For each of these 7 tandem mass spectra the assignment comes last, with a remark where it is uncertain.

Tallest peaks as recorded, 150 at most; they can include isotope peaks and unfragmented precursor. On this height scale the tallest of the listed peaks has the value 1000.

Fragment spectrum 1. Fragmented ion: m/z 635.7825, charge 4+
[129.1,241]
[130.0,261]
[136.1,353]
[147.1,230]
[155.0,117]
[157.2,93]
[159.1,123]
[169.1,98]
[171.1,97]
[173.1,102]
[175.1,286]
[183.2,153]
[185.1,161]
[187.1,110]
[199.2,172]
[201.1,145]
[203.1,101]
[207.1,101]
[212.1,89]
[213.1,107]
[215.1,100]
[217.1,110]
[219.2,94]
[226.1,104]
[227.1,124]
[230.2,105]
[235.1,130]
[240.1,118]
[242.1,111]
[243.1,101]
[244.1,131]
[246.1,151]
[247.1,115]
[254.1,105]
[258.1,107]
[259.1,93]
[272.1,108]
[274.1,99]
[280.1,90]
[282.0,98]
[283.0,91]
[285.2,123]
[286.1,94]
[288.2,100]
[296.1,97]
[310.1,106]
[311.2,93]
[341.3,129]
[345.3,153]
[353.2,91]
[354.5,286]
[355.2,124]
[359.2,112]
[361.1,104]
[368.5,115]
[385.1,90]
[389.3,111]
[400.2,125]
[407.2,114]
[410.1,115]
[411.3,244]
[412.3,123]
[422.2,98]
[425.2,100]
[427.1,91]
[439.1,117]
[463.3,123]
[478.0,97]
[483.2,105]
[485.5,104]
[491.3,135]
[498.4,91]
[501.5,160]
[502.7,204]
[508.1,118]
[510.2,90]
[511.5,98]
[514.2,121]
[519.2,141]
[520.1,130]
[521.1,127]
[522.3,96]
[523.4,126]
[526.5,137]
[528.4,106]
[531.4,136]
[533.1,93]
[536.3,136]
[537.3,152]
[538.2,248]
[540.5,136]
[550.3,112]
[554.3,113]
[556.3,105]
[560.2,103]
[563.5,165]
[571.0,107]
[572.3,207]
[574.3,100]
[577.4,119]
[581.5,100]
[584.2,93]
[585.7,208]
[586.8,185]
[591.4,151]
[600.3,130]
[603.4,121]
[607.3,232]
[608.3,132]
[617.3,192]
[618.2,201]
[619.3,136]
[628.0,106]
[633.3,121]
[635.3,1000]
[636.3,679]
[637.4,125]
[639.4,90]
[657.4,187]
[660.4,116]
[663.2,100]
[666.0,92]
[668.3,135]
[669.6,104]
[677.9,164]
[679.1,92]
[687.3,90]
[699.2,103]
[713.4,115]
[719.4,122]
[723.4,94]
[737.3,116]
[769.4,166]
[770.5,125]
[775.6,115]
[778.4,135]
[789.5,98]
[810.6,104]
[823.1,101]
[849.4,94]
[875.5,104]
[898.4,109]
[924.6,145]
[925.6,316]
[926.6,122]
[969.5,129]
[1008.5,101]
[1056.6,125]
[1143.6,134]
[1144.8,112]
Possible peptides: no reliable match
Precursor neutral mass: 2539.101 Da

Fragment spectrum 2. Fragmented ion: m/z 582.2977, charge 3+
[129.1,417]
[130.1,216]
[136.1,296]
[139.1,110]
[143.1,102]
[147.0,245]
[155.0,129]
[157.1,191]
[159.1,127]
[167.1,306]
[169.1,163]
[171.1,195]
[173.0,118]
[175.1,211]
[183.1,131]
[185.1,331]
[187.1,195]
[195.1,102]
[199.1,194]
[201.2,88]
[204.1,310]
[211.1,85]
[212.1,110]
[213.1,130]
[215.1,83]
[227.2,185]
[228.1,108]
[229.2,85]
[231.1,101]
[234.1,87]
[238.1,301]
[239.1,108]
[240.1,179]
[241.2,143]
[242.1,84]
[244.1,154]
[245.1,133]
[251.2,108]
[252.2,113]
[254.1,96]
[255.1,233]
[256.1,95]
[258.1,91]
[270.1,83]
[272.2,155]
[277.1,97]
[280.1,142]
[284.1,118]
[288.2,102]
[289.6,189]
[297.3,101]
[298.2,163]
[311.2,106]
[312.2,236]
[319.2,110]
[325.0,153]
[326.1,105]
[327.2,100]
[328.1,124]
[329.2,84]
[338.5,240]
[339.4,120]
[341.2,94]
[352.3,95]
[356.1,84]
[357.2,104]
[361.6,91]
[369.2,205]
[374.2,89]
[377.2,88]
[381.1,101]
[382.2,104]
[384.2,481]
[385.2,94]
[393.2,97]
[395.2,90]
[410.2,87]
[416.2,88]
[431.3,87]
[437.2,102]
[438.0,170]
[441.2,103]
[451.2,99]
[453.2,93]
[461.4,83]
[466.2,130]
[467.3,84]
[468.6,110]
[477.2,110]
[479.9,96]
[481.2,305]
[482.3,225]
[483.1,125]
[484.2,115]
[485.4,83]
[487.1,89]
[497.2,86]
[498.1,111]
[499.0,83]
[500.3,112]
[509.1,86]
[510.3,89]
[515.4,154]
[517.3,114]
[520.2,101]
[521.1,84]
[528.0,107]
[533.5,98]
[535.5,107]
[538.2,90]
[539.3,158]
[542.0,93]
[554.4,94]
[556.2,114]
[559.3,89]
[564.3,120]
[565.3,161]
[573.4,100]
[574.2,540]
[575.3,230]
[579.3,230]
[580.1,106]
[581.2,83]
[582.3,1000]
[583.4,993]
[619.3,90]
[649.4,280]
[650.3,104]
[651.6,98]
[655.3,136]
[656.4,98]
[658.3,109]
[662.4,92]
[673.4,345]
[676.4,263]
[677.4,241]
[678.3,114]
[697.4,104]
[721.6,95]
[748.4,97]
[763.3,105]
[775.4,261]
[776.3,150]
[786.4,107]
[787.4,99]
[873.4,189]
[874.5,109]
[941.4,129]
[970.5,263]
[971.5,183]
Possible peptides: {"SRAS(ph)PPVPSLVGTSGPR": "95%"}
Calculated monoisotopic mass: 1743.8669 Da; Precursor error: +2.5 ppm; Organism: Mus musculus; Precursor neutral mass: 1743.871 Da; Order taken from the database: S1-P5, S9-L10, S14-G15
Ions assigned: 175.1 = y1+ | 272.2 = y2+ | 416.2 = y4+ | 517.3 = y5+ | 574.2 = y6+ | 673.4 = y7+ | 873.4 = y9+ | 970.5 = y10+ | 535.5 = y11++ | 579.3 = b5+ | 676.4 = b6+ | 775.4 = b7+ | 311.2 = y3-H2O+ | 384.2 = b4-H3PO4+ | 658.3 = b6-H2O+ | 385.2 = b4-H3PO4+ M+1 | 575.3 = y6+ M+1 | 580.1 = b5+ M+1 | 776.3 = b7+ M+1 | 874.5 = y9+ M+1 | 971.5 = y10+ M+1

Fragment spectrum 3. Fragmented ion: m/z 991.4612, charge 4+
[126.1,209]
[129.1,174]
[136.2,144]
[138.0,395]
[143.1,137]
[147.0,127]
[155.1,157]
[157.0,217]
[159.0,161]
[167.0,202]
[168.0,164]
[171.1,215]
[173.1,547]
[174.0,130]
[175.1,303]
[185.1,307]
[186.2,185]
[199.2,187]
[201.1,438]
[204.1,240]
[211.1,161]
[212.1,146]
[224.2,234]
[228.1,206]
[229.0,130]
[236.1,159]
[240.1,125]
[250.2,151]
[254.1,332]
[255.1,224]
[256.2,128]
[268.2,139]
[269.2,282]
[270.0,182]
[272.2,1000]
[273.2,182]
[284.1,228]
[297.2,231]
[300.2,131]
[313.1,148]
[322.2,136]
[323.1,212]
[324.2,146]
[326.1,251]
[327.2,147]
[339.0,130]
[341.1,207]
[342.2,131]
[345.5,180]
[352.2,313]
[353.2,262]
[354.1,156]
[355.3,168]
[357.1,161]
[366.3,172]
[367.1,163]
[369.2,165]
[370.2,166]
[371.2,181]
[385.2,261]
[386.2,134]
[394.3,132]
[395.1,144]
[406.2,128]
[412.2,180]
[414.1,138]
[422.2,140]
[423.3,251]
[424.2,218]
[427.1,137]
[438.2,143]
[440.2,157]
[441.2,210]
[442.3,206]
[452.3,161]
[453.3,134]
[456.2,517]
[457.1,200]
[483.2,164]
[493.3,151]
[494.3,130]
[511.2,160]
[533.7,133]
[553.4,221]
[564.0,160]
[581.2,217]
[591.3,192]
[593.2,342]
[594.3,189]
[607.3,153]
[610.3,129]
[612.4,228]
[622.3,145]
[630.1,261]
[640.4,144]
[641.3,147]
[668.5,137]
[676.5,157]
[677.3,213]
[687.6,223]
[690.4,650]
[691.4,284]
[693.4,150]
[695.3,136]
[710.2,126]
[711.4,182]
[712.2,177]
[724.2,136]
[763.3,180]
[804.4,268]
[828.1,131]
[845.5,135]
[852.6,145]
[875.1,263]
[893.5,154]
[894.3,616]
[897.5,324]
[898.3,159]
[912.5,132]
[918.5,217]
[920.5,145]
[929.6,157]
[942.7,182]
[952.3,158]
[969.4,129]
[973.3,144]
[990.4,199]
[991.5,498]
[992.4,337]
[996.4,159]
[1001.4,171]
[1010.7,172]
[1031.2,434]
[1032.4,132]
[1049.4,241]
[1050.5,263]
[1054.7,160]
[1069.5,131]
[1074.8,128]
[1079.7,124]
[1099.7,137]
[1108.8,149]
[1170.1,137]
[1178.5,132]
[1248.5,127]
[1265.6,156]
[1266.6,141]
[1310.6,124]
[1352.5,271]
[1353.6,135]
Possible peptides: {"TVVGPSVAPGNTAPSPSSPTS(ph)PTPDGTASSEMNNPHAIPR": "35%", "TVVGPSVAPGNTAPS(ph)PSSPTSPTPDGTASSEMNNPHAIPR": "20%", "TVVGPSVAPGNTAPSPSS(ph)PTSPTPDGTASSEMNNPHAIPR": "15%", "TVVGPSVAPGNT(ph)APSPSSPTSPTPDGTASSEMNNPHAIPR": "5%"}
Positional isomers that this scan does not fully resolve.
Precursor neutral mass: 3961.816 Da
Ions assigned under the best match: 175.1 = y1+ | 272.2 = y2+ | 385.2 = y3+ | 456.2 = y4+ | 593.2 = y5+ | 690.4 = y6+ | 804.4 = y7+ | 918.5 = y8+ | 1049.4 = y9+ | 1178.5 = y10+ | 1265.6 = y11+ | 1352.5 = y12+ | 897.5 = y17++ | 201.1 = b2+ | 300.2 = b3+ | 357.1 = b4+ | 640.4 = b7+ | 711.4 = b8+ | 254.1 = y2-H2O+ | 438.2 = y4-H2O+ | 1031.2 = y20-H3PO4++ | 622.3 = b7-H2O+ | 693.4 = b8-H2O+ | 173.1 = a2+ | 457.1 = y4+ M+1 | 691.4 = y6+ M+1 | 1266.6 = y11+ M+1 | 1353.6 = y12+ M+1

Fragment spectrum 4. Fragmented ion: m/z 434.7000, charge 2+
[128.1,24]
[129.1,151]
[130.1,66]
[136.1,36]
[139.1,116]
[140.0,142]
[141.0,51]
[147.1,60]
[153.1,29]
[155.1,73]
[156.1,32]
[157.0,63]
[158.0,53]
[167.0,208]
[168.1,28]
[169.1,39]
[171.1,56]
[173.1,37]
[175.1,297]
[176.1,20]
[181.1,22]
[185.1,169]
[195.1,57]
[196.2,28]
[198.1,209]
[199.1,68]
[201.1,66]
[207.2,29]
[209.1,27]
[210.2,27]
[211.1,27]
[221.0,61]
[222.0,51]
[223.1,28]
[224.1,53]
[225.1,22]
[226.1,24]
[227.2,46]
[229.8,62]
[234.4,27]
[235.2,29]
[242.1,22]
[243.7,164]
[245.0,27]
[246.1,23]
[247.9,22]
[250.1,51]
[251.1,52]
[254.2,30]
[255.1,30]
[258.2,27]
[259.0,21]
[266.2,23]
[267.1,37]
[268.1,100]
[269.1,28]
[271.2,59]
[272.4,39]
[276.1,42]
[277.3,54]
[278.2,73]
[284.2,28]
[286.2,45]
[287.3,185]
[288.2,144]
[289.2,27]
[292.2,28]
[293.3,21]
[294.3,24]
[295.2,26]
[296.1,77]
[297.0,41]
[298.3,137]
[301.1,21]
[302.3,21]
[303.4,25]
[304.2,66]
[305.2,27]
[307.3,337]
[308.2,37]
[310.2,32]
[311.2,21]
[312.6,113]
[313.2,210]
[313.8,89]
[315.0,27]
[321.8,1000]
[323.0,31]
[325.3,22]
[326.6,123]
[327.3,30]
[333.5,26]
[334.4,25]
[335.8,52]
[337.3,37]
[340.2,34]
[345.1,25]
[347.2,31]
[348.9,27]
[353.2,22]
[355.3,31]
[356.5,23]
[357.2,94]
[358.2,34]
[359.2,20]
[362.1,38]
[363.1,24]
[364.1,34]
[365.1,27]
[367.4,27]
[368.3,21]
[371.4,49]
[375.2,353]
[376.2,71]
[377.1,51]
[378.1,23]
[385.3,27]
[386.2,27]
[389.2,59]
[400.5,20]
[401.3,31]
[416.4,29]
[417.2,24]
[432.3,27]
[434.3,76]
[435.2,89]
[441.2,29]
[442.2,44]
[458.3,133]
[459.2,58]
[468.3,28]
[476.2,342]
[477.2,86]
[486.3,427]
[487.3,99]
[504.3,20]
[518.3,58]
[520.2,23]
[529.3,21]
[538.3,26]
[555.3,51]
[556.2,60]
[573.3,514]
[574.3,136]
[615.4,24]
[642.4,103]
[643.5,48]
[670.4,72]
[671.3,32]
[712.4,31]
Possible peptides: {"GAS(ph)PTSLR": "99%"}
Calculated monoisotopic mass: 867.3851 Da; Precursor error: +0.3 ppm; Organism: Mus musculus; Precursor neutral mass: 867.385 Da; Order taken from the database: G1-A2
Ions assigned: 175.1 = y1+ | 288.2 = y2+ | 375.2 = y3+ | 476.2 = y4+ | 573.3 = y5+ | 287.3 = y5++ | 129.1 = b2+ | 296.1 = b3+ | 458.3 = y4-H2O+ | 642.4 = y6-H3PO4+ | 321.8 = y6-H3PO4++ | 198.1 = b3-H3PO4+ | 295.2 = b4-H3PO4+ | 268.1 = a3+ | 357.2 = y3-H2O+ or y7-H3PO4++ | 376.2 = y3+ M+1 | 477.2 = y4+ M+1 | 574.3 = y5+ M+1 | 643.5 = y6-H3PO4+ M+1

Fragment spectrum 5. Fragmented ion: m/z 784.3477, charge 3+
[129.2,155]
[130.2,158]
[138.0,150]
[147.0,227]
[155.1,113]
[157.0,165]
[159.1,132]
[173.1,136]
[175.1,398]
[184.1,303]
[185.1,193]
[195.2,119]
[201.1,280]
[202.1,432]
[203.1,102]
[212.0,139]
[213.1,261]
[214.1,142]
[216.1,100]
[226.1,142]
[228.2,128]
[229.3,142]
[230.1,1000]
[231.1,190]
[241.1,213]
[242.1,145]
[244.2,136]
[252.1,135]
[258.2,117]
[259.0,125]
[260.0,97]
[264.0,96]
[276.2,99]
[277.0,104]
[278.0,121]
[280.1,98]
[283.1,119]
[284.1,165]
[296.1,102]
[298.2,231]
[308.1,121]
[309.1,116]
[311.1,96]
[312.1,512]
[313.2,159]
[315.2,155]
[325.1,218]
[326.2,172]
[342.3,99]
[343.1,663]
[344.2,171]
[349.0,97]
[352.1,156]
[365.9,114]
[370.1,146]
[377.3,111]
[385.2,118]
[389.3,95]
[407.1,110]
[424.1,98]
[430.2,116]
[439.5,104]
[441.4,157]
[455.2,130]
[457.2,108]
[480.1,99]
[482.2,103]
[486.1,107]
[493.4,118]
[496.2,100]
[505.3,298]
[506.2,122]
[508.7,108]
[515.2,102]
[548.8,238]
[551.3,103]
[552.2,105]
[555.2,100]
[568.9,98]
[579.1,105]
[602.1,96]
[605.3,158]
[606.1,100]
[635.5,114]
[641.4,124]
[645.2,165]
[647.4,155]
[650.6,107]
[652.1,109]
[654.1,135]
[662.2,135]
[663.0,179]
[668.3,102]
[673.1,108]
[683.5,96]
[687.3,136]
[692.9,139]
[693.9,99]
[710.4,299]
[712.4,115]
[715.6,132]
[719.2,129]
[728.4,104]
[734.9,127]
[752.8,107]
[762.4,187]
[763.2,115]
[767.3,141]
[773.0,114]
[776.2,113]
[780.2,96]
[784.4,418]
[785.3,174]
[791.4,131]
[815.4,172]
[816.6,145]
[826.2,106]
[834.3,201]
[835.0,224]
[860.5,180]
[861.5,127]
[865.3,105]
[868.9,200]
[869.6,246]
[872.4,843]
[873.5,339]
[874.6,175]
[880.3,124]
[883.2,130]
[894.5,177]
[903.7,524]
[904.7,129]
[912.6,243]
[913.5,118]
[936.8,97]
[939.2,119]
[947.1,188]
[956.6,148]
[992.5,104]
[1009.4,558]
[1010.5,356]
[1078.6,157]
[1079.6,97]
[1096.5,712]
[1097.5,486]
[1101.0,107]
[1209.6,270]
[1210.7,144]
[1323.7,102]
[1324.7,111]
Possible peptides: {"NDLSSS(ph)SGSLNLSHGSSSLEHR": "60%", "NDLSSSS(ph)GSLNLSHGSSSLEHR": "25%", "NDLSS(ph)SSGSLNLSHGSSSLEHR": "10%"}
Positional isomers that this scan does not fully resolve.
Organism: Mus musculus; Precursor neutral mass: 2350.021 Da
Ions assigned under the best match: 175.1 = y1+ | 312.1 = y2+ | 641.4 = y5+ | 728.4 = y6+ | 815.4 = y7+ | 872.4 = y8+ | 1009.4 = y9+ | 1096.5 = y10+ | 1209.6 = y11+ | 605.3 = y11++ | 1323.7 = y12+ | 762.4 = y14++ | 230.1 = b2+ | 343.1 = b3+ | 430.2 = b4+ | 424.1 = y3-NH3+ | 212.0 = b2-H2O+ | 325.1 = b3-H2O+ | 202.1 = a2+ | 315.2 = a3+ | 873.5 = y8+ M+1 | 1010.5 = y9+ M+1 | 1097.5 = y10+ M+1 | 1210.7 = y11+ M+1

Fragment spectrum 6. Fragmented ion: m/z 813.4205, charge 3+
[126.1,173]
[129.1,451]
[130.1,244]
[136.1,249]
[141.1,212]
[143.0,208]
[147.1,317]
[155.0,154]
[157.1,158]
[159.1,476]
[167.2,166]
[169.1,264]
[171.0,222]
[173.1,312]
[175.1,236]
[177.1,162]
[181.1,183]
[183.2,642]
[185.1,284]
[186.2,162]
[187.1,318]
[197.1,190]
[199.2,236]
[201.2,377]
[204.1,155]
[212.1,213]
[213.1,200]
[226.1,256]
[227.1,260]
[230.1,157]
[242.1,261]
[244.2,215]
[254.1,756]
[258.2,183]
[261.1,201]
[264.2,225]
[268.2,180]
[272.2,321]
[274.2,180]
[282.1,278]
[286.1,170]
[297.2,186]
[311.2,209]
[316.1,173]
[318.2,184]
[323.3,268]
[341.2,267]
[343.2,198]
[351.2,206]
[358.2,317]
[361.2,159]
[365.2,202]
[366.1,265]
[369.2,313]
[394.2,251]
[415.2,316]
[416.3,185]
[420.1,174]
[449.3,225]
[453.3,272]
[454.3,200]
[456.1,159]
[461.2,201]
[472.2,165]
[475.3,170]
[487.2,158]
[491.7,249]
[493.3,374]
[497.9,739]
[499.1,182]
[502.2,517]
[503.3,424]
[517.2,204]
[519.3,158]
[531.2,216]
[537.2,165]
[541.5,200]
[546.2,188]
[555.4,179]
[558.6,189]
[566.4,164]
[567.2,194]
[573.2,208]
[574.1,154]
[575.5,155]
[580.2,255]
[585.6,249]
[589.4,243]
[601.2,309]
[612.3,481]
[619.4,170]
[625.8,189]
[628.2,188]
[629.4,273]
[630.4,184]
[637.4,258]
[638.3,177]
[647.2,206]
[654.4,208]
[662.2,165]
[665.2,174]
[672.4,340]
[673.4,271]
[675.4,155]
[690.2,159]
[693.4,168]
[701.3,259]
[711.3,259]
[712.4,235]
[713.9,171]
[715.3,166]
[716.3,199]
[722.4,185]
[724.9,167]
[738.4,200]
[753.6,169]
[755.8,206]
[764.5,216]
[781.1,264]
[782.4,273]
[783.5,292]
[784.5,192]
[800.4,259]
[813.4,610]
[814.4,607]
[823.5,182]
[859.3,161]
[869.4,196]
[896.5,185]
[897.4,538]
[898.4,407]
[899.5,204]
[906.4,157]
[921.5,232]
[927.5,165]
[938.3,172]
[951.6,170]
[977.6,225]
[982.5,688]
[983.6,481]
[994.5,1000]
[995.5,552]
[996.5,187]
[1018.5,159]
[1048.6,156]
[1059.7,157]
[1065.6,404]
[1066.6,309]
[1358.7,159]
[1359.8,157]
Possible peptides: {"LSAVSSRPTT(ph)PPVAPPQAVSGPNK": "90%", "LSAVSSRPT(ph)TPPVAPPQAVSGPNK": "5%"}
Positional isomers that this scan does not fully resolve.
Calculated monoisotopic mass: 2437.2366 Da; Precursor error: +1.2 ppm; Organism: Mus musculus; Precursor neutral mass: 2437.240 Da; Order taken from the database: L1-S2, V4-R7, P8-T10, P11-V13
Ions assigned under the best match: 147.1 = y1+ | 261.1 = y2+ | 358.2 = y3+ | 415.2 = y4+ | 502.2 = y5+ | 601.2 = y6+ | 672.4 = y7+ | 800.4 = y8+ | 897.4 = y9+ | 994.5 = y10+ | 497.9 = y10++ | 1065.6 = y11+ | 1358.7 = y14+ | 869.4 = y17++ | 201.2 = b2+ | 272.2 = b3+ | 701.3 = b7+ | 351.2 = b7++ | 129.1 = y1-H2O+ | 341.2 = y3-NH3+ | 654.4 = y7-H2O+ | 782.4 = y8-H2O+ | 254.1 = b3-H2O+ | 982.5 = b10-H3PO4+ | 722.4 = b15-H3PO4++ | 173.1 = a2+ | 983.6 = b10-H3PO4+ M+1 | 995.5 = y10+ M+1 | 1066.6 = y11+ M+1 | 1359.8 = y14+ M+1

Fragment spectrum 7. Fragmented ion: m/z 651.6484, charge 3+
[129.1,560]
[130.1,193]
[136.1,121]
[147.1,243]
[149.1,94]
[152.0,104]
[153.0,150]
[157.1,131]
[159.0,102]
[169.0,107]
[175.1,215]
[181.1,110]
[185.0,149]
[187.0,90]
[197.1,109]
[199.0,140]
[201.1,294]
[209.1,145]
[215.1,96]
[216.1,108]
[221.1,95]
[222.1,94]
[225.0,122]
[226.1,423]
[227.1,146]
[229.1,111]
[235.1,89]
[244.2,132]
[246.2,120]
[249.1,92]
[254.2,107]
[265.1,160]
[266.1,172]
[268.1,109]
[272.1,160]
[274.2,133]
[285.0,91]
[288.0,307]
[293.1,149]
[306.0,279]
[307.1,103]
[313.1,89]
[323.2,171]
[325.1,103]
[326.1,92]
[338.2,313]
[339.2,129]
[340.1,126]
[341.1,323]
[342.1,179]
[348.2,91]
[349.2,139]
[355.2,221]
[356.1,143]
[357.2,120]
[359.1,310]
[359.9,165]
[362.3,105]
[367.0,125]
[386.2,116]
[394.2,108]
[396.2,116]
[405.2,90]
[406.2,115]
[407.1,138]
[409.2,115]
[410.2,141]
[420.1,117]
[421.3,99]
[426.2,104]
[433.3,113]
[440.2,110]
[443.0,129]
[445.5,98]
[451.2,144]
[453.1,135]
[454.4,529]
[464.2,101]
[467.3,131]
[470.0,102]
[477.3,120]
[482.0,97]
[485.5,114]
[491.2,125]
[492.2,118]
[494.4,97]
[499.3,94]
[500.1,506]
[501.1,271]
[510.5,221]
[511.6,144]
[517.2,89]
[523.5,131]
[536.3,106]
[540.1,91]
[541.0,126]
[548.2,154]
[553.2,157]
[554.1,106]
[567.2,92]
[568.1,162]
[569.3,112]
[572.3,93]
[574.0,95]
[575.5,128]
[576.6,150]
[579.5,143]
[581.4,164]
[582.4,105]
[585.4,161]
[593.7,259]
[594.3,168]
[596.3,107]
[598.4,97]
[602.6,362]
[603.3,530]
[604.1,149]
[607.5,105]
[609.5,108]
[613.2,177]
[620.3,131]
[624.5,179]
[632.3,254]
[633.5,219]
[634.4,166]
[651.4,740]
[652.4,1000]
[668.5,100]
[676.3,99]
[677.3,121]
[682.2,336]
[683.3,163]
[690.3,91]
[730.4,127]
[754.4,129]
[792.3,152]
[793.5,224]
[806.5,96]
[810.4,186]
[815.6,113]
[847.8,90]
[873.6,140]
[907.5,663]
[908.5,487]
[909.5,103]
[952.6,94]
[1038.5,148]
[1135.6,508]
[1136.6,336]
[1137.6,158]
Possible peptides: {"KPTS(ph)PVKPMPQNTEYR": "60%", "KPT(ph)SPVKPMPQNTEYR": "35%"}
Positional isomers that this scan does not fully resolve.
Organism: Mus musculus; Precursor neutral mass: 1951.923 Da
Ions assigned under the best match: 175.1 = y1+ | 338.2 = y2+ | 467.3 = y3+ | 810.4 = y6+ | 907.5 = y7+ | 454.4 = y7++ | 1038.5 = y8+ | 1135.6 = y9+ | 632.3 = y10++ | 730.4 = y12++ | 226.1 = b2+ | 690.3 = b6+ | 306.0 = b8+++ | 572.3 = b10++ | 593.7 = b15+++ | 157.1 = y1-H2O+ | 792.3 = y6-H2O+ | 682.2 = y5+ or y11++ | 136.1 = Imm-Y | 908.5 = y7+ M+1 | 1136.6 = y9+ M+1

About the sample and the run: Species sampled: Mus musculus. These spectra were measured on Orbitrap Fusion Lumos. Fragment tolerance: 0.5 m/z.